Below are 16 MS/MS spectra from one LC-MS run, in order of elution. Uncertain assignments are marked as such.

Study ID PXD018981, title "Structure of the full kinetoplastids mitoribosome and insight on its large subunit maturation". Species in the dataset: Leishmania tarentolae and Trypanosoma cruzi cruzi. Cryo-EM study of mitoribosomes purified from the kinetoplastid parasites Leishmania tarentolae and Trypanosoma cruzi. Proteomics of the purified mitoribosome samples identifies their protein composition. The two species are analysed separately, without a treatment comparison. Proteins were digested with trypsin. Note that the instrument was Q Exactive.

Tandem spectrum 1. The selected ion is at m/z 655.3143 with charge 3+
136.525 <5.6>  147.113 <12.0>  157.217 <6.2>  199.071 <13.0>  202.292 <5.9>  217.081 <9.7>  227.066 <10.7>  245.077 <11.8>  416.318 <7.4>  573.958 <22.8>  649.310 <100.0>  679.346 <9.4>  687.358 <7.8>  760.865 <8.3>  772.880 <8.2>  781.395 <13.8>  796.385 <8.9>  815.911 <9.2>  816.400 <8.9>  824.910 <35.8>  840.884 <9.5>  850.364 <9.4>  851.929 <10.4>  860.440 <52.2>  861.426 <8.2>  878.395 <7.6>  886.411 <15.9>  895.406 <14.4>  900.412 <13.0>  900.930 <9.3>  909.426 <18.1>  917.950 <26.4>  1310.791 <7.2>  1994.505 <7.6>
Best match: EDASGMNNERRGQGLTTK
Match probability: 0.90
Modified residues: none
Chemical formula: C76H130N28O31S
Cleavages seen: 6 of 17
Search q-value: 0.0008
Neutral mass: 1962.921 Da
Annotation:
  147.113 y1
  217.081 a2
  227.066 b2-H2O
  245.077 b2
  573.958 y16+++
  649.310 p-H2O+++
  687.358 y12++
  772.880 y14-NH3++
  781.395 y14++
  815.911 y15-H2O++
  816.400 y15-NH3++
  824.910 y15++
  850.364 b16-NH3++
  851.929 y16-NH3++
  860.440 y16++
  900.412 b17-H2O++
  909.426 b17++
  917.950 y17++

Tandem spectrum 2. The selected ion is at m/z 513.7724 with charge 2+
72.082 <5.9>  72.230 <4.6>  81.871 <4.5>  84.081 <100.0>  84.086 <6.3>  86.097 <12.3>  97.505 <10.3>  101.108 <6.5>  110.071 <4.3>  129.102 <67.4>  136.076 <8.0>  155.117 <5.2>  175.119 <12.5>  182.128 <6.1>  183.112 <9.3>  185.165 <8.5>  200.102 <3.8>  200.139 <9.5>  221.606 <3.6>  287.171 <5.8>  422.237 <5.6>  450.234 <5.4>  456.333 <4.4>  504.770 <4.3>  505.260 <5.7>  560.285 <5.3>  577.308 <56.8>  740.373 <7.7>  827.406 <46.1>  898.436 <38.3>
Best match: KASYPASFR
Match probability: 0.99
Modified residues: none
Chemical formula: C47H71N13O13
Cleavages seen: 5 of 8
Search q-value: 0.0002
Neutral mass: 1025.530 Da
Annotation:
  84.081 imm(K-NH3)
  101.108 a1
  136.076 imm(Y)
  175.119 y1
  182.128 b2-H2O
  183.112 b2-NH3
  200.139 b2
  287.171 b3
  422.237 a4
  450.234 b4
  504.770 p-H2O++
  505.260 p-NH3++
  560.285 y5-NH3
  577.308 y5
  740.373 y6
  827.406 y7
  898.436 y8

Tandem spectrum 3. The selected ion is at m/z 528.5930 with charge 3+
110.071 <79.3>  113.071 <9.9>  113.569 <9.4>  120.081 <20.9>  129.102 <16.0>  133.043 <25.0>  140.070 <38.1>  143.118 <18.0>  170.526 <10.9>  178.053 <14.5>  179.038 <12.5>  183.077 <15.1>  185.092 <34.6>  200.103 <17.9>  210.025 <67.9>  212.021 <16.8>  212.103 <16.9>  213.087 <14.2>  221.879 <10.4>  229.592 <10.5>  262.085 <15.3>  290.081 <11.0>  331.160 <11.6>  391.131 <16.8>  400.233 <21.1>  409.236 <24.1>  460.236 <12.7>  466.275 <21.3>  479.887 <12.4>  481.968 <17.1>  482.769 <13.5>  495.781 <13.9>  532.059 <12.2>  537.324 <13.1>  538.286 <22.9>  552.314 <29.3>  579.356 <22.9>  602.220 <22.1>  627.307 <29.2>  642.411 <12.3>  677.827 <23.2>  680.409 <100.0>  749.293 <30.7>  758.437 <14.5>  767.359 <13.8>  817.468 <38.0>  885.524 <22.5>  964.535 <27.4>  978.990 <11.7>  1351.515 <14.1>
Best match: QTTC[Carbamidomethyl]EFHTIYRK
Match probability: 0.99
Modified residues: carbamidomethylation on C4
Chemical formula: C69H106N20O21S
Cleavages seen: 7 of 11
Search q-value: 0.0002
Neutral mass: 1582.757 Da
Annotation:
  110.071 imm(H)
  120.081 imm(F)
  129.102 y1-H2O
  133.043 imm(C(cam))
  212.103 b2-H2O
  213.087 b2-NH3
  262.085 internal TC[Carbamidomethyl]
  290.081 internal C[Carbamidomethyl]E
  331.160 b3
  400.233 y6-H2O++
  409.236 y6++
  466.275 y3
  482.769 y7++
  538.286 y8-H2O++
  579.356 y4
  602.220 b5-H2O
  627.307 y9++
  677.827 y10++
  680.409 y5
  749.293 b6-H2O
  817.468 y6
  964.535 y7

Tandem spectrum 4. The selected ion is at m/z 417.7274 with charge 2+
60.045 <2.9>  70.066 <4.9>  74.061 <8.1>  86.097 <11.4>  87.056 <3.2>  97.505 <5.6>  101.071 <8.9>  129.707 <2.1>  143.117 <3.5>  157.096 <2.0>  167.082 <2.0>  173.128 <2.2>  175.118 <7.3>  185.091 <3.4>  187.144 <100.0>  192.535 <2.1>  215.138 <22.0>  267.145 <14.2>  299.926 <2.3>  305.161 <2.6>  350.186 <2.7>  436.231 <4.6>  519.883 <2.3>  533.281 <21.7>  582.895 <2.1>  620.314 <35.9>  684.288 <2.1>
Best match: TLSPNFR
Match probability: 0.90
Modified residues: none
Chemical formula: C37H59N11O11
Cleavages seen: 4 of 6
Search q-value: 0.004
Neutral mass: 833.440 Da
Annotation:
  60.045 imm(S)
  70.066 imm(P)
  74.061 a1
  86.097 imm(L/I)
  87.056 imm(N)
  157.096 internal SP-CO
  167.082 internal SP-H2O
  175.118 y1
  185.091 internal SP
  187.144 a2
  215.138 b2
  267.145 y4++
  305.161 y2-NH3
  436.231 y3
  533.281 y4
  620.314 y5

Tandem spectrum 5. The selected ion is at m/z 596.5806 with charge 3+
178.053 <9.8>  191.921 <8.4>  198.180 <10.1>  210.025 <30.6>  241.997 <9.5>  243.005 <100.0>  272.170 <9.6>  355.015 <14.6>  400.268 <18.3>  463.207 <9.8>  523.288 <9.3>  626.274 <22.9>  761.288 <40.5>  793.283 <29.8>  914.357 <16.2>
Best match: REEC[Carbamidomethyl]GELGC[Carbamidomethyl]AYC[Carbamidomethyl]GAR
Match probability: 0.90
Modified residues: carbamidomethylation on C4, carbamidomethylation on C9 and carbamidomethylation on C12
Chemical formula: C69H110N24O26S3
Cleavages seen: 4 of 14
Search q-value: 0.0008
Neutral mass: 1786.720 Da
Annotation:
  463.207 y4
  626.274 y5
  761.288 b6
  914.357 y8

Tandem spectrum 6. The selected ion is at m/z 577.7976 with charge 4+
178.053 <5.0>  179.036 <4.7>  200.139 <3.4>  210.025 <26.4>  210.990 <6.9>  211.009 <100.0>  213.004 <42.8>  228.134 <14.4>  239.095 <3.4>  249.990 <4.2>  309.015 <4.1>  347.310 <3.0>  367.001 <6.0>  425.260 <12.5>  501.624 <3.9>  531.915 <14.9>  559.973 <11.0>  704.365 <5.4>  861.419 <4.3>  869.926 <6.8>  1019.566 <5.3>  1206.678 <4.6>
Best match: VQVSGVSDETTWHTLKDHLR
Match probability: 0.90
Modified residues: none
Chemical formula: C100H158N30O33
Cleavages seen: 4 of 19
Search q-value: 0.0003
Neutral mass: 2307.161 Da
Annotation:
  200.139 a2
  228.134 b2
  425.260 y3
  861.419 y14-NH3++
  869.926 y14++
  1019.566 y8

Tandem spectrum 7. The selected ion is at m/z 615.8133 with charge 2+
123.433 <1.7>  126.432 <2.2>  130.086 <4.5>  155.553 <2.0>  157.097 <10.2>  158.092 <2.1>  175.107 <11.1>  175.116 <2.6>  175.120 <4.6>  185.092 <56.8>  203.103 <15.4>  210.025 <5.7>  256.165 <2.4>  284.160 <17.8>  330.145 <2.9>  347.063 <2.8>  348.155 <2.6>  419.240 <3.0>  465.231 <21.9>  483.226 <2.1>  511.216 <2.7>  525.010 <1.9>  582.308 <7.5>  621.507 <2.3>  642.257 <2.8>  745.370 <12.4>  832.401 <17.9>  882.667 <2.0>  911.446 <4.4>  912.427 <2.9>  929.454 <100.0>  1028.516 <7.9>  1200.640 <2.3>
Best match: TTVPSYYMIR
Match probability: 0.99
Modified residues: none
Chemical formula: C56H87N13O16S
Cleavages seen: 7 of 9
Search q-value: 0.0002
Neutral mass: 1229.612 Da
Annotation:
  158.092 y1-NH3
  175.107 a2
  175.120 y1
  185.092 b2-H2O
  203.103 b2
  284.160 b3-H2O
  330.145 internal PSY-H2O
  348.155 internal PSY
  419.240 y3
  465.231 y7++
  511.216 internal PSYY
  582.308 y4
  642.257 internal PSYYM
  745.370 y5
  832.401 y6
  911.446 y7-H2O
  912.427 y7-NH3
  929.454 y7
  1028.516 y8

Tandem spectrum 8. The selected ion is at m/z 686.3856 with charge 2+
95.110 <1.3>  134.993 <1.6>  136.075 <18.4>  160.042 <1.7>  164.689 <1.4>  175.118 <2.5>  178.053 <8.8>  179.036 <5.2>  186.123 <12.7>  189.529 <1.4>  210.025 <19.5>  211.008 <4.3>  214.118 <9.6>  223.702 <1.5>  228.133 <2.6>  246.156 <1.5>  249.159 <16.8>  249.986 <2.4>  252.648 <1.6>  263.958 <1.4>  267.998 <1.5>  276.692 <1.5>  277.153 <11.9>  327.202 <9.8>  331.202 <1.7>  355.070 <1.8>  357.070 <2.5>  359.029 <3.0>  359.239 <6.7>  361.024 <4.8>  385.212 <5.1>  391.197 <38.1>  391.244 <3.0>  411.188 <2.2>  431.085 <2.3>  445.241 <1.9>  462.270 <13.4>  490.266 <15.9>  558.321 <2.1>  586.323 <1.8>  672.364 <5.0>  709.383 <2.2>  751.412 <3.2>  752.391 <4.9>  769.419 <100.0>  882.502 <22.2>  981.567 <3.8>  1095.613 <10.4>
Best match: YINVIPPTDIAR
Match probability: 0.99
Modified residues: none
Chemical formula: C63H102N16O18
Cleavages seen: 8 of 11
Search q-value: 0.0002
From protein: Uncharacterized protein (C3747_31g204, A0A2V2X3S7)
Organism: Trypanosoma cruzi
Neutral mass: 1370.757 Da
Annotation:
  136.075 imm(Y)
  175.118 y1
  186.123 internal NV-CO
  214.118 internal NV
  228.133 internal IN
  246.156 y2
  249.159 a2
  277.153 b2
  327.202 internal INV
  359.239 y3
  385.212 y7++
  391.197 b3
  411.188 internal PPTD
  462.270 a4
  490.266 b4
  586.323 b5-NH3
  672.364 y6
  751.412 y7-H2O
  752.391 y7-NH3
  769.419 y7
  882.502 y8
  981.567 y9
  1095.613 y10

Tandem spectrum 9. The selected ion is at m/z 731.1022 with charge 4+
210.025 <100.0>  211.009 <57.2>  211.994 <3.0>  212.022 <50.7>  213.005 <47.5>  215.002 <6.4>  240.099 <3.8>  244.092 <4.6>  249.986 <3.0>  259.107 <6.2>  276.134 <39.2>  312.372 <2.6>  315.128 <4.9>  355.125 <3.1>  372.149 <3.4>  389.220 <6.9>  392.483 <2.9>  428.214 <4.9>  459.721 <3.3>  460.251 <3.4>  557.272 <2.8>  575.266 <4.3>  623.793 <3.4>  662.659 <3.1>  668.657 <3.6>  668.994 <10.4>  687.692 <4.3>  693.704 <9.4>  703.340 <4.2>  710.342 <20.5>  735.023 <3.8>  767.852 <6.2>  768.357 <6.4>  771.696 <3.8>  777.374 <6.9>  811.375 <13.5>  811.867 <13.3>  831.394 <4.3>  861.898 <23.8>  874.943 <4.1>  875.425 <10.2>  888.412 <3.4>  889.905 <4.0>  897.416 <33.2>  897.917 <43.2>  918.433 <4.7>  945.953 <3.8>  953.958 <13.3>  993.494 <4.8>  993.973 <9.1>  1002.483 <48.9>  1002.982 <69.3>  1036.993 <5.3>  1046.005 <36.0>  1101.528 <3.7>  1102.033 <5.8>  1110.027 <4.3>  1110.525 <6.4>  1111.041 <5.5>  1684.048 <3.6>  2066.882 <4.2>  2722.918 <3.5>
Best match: FQIADQQSPLATSDGMGREELAHTYR
Match probability: 0.90
Modified residues: none
Chemical formula: C124H193N37O43S
Cleavages seen: 12 of 25
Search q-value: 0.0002
Neutral mass: 2920.380 Da
Annotation:
  259.107 b2-NH3
  276.134 b2
  315.128 internal ADQ
  372.149 internal DQQ
  389.220 b3
  428.214 internal QIAD
  460.251 b4
  557.272 b5-H2O
  668.657 y18+++
  703.340 b6
  710.342 y12++
  767.852 y13++
  768.357 y13++ iso1
  811.375 y14++
  831.394 b7
  861.898 y15++
  888.412 y16-H2O++
  897.416 y16++
  897.917 y16++ iso1
  918.433 b8
  953.958 y17++
  993.973 y18-NH3++
  1002.483 y18++
  1002.982 y18++ iso1
  1036.993 y19-H2O++
  1046.005 y19++
  1101.528 y20-NH3++
  1102.033 y20-NH3++ iso1
  1110.027 y20++
  1110.525 y20++ iso1

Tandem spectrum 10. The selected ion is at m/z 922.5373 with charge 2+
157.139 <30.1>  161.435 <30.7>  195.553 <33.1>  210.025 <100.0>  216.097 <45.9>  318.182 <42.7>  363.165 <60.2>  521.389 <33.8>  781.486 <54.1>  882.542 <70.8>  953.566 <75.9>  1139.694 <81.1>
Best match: NTFLTKSVATPPISVIR
Match probability: 0.90
Modified residues: none
Chemical formula: C84H142N22O24
Cleavages seen: 6 of 16
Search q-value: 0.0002
Neutral mass: 1843.060 Da
Annotation:
  216.097 b2
  363.165 b3
  781.486 y7
  882.542 y8
  953.566 y9
  1139.694 y11

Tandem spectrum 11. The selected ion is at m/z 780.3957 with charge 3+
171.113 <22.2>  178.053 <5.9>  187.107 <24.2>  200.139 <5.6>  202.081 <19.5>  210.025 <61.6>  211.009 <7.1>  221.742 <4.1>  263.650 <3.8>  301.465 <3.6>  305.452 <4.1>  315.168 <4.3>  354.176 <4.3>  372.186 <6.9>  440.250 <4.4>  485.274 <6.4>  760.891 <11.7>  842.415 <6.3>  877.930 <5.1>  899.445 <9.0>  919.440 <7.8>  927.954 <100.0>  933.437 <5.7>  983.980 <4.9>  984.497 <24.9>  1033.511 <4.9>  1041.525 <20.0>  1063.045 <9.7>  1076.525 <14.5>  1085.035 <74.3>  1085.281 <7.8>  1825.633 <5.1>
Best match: AVSNIGNYNTRWQTRFPFPA
Match probability: 0.90
Modified residues: none
Chemical formula: C107H155N31O29
Cleavages seen: 9 of 19
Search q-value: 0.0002
From protein: Uncharacterized protein (C3747_313g18, A0A2V2V8G6)
Organism: Trypanosoma cruzi
Neutral mass: 2338.165 Da
Annotation:
  171.113 b2
  187.107 y2
  202.081 internal SN
  315.168 internal SNI
  354.176 b4-H2O
  372.186 b4
  485.274 b5
  760.891 y12++
  842.415 y13++
  899.445 y14++
  919.440 y15-NH3++
  927.954 y15++
  933.437 b9
  984.497 y16++
  1041.525 y17++
  1076.525 y18-NH3++
  1085.035 y18++

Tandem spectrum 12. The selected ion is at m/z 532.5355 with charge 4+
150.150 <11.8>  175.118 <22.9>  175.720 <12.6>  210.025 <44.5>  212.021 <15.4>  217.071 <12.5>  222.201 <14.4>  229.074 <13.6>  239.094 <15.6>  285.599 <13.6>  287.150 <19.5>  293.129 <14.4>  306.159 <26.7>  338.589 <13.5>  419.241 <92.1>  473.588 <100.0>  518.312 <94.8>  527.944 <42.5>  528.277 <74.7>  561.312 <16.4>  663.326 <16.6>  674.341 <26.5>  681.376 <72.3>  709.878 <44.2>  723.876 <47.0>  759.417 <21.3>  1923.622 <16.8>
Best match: FRPFDRVEKDGVYVLMR
Match probability: 0.90
Modified residues: none
Chemical formula: C97H151N27O25S
Cleavages seen: 7 of 16
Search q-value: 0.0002
Neutral mass: 2126.113 Da
Annotation:
  175.118 y1
  287.150 b2-NH3
  306.159 y2
  419.241 y3
  518.312 y4
  528.277 p-NH3++++
  663.326 b5
  674.341 b11++
  681.376 y5
  723.876 b12++

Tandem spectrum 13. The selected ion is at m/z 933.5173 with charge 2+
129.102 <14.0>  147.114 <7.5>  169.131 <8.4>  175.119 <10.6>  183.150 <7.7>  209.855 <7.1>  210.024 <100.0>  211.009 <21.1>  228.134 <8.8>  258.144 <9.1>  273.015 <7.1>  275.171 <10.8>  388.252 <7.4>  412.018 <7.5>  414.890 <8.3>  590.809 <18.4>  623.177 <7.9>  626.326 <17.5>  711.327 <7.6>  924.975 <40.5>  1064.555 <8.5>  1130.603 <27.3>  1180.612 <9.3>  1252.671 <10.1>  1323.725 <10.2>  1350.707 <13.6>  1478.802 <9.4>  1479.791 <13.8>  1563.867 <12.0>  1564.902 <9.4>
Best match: EVRWPDVINAAVQIQK
Match probability: 0.90
Modified residues: none
Chemical formula: C84H136N24O24
Cleavages seen: 6 of 15
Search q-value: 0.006
Neutral mass: 1865.020 Da
Annotation:
  129.102 y1-H2O
  147.114 y1
  258.144 y2-NH3
  275.171 y2
  388.252 y3
  590.809 b10++
  626.326 b11++
  1180.612 b10
  1350.707 b12
  1478.802 b13

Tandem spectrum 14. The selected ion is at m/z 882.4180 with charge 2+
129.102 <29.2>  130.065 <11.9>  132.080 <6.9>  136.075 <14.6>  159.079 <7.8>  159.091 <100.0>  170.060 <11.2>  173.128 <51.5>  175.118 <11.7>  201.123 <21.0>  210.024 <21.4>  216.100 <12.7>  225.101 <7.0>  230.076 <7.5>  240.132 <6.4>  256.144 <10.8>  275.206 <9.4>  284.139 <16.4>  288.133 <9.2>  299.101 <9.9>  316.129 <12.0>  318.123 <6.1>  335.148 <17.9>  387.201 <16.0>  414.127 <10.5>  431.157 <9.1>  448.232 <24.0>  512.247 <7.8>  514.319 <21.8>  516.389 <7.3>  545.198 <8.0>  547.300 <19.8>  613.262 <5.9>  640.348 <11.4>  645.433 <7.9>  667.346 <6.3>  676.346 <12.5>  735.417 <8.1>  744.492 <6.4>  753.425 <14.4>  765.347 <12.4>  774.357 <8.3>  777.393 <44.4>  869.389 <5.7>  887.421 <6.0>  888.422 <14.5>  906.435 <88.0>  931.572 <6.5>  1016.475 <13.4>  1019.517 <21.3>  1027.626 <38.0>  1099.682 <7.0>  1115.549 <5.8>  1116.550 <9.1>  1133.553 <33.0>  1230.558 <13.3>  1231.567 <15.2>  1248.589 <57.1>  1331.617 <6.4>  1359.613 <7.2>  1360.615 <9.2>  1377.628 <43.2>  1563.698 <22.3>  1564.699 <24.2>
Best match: TVWEDNIETEVLC[Carbamidomethyl]R
Match probability: 0.99
Modified residues: carbamidomethylation on C13
Chemical formula: C75H118N20O27S
Cleavages seen: 12 of 13
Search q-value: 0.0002
Neutral mass: 1762.821 Da
Annotation:
  159.091 imm(W)
  173.128 a2
  175.118 y1
  201.123 b2
  230.076 internal DN
  288.133 internal WE-CO
  316.129 internal WE
  318.123 y2-NH3
  335.148 y2
  387.201 b3
  431.157 internal WED
  448.232 y3
  545.198 internal WEDN
  547.300 y4
  613.262 b5-H2O
  676.346 y5
  777.393 y6
  888.422 y7-H2O
  906.435 y7
  1019.517 y8
  1115.549 y9-H2O
  1133.553 y9
  1230.558 y10-H2O
  1231.567 y10-NH3
  1248.589 y10
  1359.613 y11-H2O
  1360.615 y11-NH3
  1377.628 y11
  1563.698 y12
  1564.699 y12 iso1

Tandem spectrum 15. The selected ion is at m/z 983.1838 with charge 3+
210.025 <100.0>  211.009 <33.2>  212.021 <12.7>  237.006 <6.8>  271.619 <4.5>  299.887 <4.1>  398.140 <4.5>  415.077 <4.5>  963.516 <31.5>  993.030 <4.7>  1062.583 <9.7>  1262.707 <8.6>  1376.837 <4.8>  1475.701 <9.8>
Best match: KLYTSDFDKTEFPLSIVPSDSVLFAK
Match probability: 0.60
Neutral mass: 2946.530 Da
Annotation:
  963.516 y9
  993.030 b17++
  1062.583 y10
  1262.707 y12
  1475.701 b12

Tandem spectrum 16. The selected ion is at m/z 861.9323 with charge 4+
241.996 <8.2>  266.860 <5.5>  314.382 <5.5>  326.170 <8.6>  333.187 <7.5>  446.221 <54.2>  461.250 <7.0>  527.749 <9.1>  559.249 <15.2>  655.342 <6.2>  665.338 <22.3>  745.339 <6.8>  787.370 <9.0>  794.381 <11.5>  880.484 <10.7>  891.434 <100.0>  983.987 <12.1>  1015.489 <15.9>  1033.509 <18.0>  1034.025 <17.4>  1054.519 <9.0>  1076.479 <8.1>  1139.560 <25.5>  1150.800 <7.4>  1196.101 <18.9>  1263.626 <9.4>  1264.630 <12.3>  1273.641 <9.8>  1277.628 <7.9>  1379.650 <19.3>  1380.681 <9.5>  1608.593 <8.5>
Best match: GLKGMDNAIDLYNEYRIVPDLYPEGFQWK
Match probability: 0.90
Modified residues: none
Chemical formula: C159H234N38O46S
Cleavages seen: 11 of 28
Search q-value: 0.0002
Neutral mass: 3443.700 Da
Annotation:
  326.170 internal PDL
  333.187 y2
  446.221 y7++
  461.250 y3
  527.749 y8++
  559.249 internal PEGFQ
  665.338 y5
  787.370 b8
  794.381 y6
  891.434 y7
  983.987 b17++
  1015.489 b10
  1033.509 b18++
  1139.560 b20++
  1196.101 b21++
  1264.630 y20-NH3++
  1273.641 b12-H2O
  1277.628 b22++
  1379.650 y11